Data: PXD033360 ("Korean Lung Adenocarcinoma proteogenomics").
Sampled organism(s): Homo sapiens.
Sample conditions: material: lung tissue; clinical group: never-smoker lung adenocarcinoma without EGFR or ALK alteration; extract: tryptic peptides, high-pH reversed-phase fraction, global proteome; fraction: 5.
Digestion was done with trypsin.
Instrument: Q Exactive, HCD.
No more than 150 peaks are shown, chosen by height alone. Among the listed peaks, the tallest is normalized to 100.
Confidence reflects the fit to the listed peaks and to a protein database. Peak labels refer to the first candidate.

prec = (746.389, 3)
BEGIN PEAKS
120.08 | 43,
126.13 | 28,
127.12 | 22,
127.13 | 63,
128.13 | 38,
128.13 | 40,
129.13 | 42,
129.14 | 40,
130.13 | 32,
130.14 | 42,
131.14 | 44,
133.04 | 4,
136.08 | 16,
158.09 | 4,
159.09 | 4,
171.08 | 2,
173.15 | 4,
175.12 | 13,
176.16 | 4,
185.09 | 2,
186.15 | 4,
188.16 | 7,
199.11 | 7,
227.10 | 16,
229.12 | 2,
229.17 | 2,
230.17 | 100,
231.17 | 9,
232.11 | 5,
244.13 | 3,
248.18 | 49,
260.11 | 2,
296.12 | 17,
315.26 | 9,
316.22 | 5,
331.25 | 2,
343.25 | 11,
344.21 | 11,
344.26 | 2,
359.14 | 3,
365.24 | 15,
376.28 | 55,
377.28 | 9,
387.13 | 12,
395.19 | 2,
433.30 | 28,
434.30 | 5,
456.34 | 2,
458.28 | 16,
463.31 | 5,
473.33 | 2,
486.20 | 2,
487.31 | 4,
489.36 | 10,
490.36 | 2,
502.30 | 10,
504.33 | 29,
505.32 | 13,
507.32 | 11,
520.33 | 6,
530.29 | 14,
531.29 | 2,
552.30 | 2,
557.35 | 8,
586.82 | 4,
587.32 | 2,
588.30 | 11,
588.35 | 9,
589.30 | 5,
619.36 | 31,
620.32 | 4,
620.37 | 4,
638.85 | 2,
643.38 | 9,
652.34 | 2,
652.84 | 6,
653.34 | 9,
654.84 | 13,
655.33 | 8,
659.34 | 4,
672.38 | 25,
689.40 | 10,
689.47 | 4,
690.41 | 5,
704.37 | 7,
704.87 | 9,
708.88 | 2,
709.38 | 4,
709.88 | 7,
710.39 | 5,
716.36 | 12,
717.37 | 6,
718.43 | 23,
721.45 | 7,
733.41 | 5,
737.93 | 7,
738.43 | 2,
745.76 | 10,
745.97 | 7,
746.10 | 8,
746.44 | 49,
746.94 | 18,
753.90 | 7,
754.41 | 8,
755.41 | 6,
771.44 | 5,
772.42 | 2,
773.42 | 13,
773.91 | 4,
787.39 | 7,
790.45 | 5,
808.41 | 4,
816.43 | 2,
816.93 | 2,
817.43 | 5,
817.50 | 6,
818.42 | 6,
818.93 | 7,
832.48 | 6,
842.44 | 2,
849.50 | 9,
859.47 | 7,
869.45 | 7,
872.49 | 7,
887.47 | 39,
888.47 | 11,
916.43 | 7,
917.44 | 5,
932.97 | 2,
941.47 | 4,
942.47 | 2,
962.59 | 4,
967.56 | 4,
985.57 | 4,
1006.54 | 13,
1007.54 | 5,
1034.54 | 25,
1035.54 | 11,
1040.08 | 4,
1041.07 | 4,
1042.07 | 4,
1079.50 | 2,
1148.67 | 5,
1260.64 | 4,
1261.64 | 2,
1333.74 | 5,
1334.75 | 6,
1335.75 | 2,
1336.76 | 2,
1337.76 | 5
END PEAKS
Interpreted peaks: 376.28 -> y1 +K(tmt), 433.30 -> y2 +G, 504.33 -> y3 +A, 619.36 -> y4 +D, 718.43 -> y5 +V, 817.50 -> y6 +V, 343.25 -> b1 +(tmt)-I, 458.28 -> b2 +D, 557.35 -> b3 +V, 672.38 -> b4 +D, 773.42 -> b5 +T, 887.47 -> b6 +N, 1034.54 -> b7 +F, 1260.64 -> b9 +PE, 487.31 -> y3-17, 869.45 -> b6-18, 315.26 -> a1, 859.47 -> a6, 1006.54 -> a7, 387.13 -> internal PEC(cam), 486.20 -> internal PEC(cam)V, 120.08 -> F immonium, 133.04 -> C(cam) immonium, 230.17 -> intact tag, 126.13 -> reporter, 127.12 -> reporter, 127.13 -> reporter, 128.13 -> reporter, 128.13 -> reporter, 129.13 -> reporter, 129.14 -> reporter, 130.13 -> reporter, 130.14 -> reporter, 131.14 -> reporter, 231.17 -> intact tag iso1, 344.26 -> b1 iso1, 377.28 -> y1 iso1, 434.30 -> y2 iso1, 620.37 -> y4 iso1, 888.47 -> b6 iso1, 1007.54 -> a7 iso1, 1035.54 -> b7 iso1, 1261.64 -> b9 iso1
Assignment: (tmt)-IDVDTNFPEC(cam)VVDAGK(tmt)
Reliability: 0.99
Alternative assignments: none
Mods: a TMT 6/10/11-plex tag on the N-terminus, carbamidomethylation on C10 and a TMT 6/10/11-plex tag on K16; Chemical formula: C92[13C]8H159N21[15N]2O32S; Calculated mass: 2236.1451 Da; Cleavages seen: 14 of 15; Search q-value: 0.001; Organism: Homo sapiens; Observed mass: 2236.145 Da; Order not fixed by the main ion series: P8-E9